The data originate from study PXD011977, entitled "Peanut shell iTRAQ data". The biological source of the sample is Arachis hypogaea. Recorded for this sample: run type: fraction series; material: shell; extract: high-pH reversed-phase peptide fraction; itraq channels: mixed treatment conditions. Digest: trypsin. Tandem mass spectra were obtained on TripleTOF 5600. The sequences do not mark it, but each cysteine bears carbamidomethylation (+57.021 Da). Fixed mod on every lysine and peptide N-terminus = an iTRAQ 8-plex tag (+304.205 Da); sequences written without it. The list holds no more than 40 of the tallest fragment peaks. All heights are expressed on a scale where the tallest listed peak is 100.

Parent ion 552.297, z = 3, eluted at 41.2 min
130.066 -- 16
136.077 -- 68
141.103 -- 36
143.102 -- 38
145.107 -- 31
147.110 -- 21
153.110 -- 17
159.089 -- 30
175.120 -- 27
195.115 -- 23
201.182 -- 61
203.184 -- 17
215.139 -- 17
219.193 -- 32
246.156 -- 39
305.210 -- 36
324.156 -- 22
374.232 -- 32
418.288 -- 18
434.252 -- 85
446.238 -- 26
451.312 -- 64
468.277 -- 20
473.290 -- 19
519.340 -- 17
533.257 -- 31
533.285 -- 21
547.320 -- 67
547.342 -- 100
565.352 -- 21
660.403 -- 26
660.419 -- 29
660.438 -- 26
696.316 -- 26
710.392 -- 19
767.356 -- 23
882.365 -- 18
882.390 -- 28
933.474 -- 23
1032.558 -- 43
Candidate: LELIDAYSAEAR
Confidence in the match: 0.99
Modifications: only the fixed ones; Calculated monoisotopic mass: 1653.8881 Da; Bond coverage: 7 of 11; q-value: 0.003; Stretches of unproven order: L1-E2, A6-S8, A9-E10
Matched peaks:
130.066 -- 16 (?)
136.077 -- 68 (Y immonium)
141.103 -- 36 (?)
143.102 -- 38 (?)
145.107 -- 31 (?)
147.110 -- 21 (?)
153.110 -- 17 (?)
159.089 -- 30 (?)
175.120 -- 27 (y1)
195.115 -- 23 (?)
201.182 -- 61 (?)
203.184 -- 17 (?)
215.139 -- 17 (?)
219.193 -- 32 (?)
246.156 -- 39 (y2)
305.210 -- 36 (whole tag)
324.156 -- 22 (?)
374.232 -- 32 (?)
418.288 -- 18 (?)
434.252 -- 85 (?)
446.238 -- 26 (y4)
451.312 -- 64 (?)
468.277 -- 20 (?)
473.290 -- 19 (?)
519.340 -- 17 (a2)
533.257 -- 31 (?)
533.285 -- 21 (?)
547.320 -- 67 (?)
547.342 -- 100 (b2)
565.352 -- 21 (?)
660.403 -- 26 (?)
660.419 -- 29 (b3)
660.438 -- 26 (?)
696.316 -- 26 (?)
710.392 -- 19 (?)
767.356 -- 23 (y7)
882.365 -- 18 (?)
882.390 -- 28 (y8)
933.474 -- 23 (?)
1032.558 -- 43 (?)